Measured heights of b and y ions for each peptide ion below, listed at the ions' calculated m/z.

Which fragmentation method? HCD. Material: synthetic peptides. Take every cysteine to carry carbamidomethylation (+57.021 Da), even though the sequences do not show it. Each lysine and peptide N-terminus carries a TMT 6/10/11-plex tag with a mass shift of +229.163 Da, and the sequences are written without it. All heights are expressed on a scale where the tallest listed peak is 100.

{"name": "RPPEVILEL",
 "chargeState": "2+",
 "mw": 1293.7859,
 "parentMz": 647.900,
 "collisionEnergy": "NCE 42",
 "x": [132.102, 261.145, 355.213, 374.229, 386.271, 404.748, 461.290, 517.832, 582.353, 709.419, 808.488, 909.529, 921.572, 1034.656, 1163.699],
 "I": [11, 3, 100, 1, 29, 57, 62, 26, 14, 37, 34, 2, 22, 3, 2],
 "label": ["y1", "y2", "b4^2", "y3", "b1", "b5^2", "b6^2", "b7^2", "b8^2", "b4", "b5", "y8", "b6", "b7", "b8"]}

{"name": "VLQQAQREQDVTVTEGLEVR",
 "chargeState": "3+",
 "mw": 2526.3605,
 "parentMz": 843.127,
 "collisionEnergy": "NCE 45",
 "x": [175.119, 274.187, 329.239, 403.230, 442.323, 516.314, 527.322, 570.381, 573.336, 591.843, 655.873, 698.440, 702.378, 713.386, 762.920, 769.477, 803.426, 813.444, 897.536, 902.494, 1003.542, 1102.610, 1217.637, 1345.696, 1474.738],
 "I": [100, 87, 76, 5, 51, 4, 5, 48, 46, 4, 4, 35, 10, 58, 10, 19, 15, 14, 14, 10, 14, 25, 8, 6, 4],
 "label": ["y1", "y2", "b1", "y3", "b2", "y4", "b7^2", "b3", "y5", "b8^2", "b9^2", "b4", "y6", "b10^2", "b11^2", "b5", "y7", "b12^2", "b6", "y8", "y9", "y10", "y11", "y12", "y13"]}

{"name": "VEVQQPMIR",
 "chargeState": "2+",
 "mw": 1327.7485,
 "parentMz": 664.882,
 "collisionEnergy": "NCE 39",
 "x": [175.119, 288.203, 329.239, 419.243, 458.281, 516.296, 557.350, 644.355, 685.408, 772.413, 813.467, 871.482, 910.520, 1000.524, 1041.560],
 "I": [100, 11, 47, 4, 72, 36, 62, 9, 62, 17, 77, 34, 5, 36, 12],
 "label": ["y1", "y2", "b1", "y3", "b2", "y4", "b3", "y5", "b4", "y6", "b5", "y7", "b6", "y8", "b7"]}

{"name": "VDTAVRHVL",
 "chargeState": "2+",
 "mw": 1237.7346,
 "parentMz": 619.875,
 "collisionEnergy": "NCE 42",
 "x": [132.102, 231.170, 329.239, 368.229, 436.264, 444.266, 504.793, 524.330, 545.313, 554.327, 616.350, 623.399, 694.436, 715.419, 795.484, 871.520, 910.510],
 "I": [2, 14, 31, 35, 75, 85, 28, 13, 34, 16, 100, 5, 11, 47, 73, 8, 27],
 "label": ["y1", "y2", "b1", "y3", "b6^2", "b2", "b7^2", "y4", "b3", "b8^2", "b4", "y5", "y6", "b5", "y7", "b6", "y8"]}

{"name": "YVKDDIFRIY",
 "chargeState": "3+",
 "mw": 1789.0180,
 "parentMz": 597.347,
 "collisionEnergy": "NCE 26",
 "x": [182.081, 295.165, 482.797, 540.310, 596.853, 649.869, 670.387, 699.403, 711.419, 826.446],
 "I": [6, 3, 25, 69, 100, 5, 5, 6, 32, 23],
 "label": ["y1", "y2", "b4^2", "b5^2", "b6^2", "y8^2", "b7^2", "y9^2", "y5", "y6"]}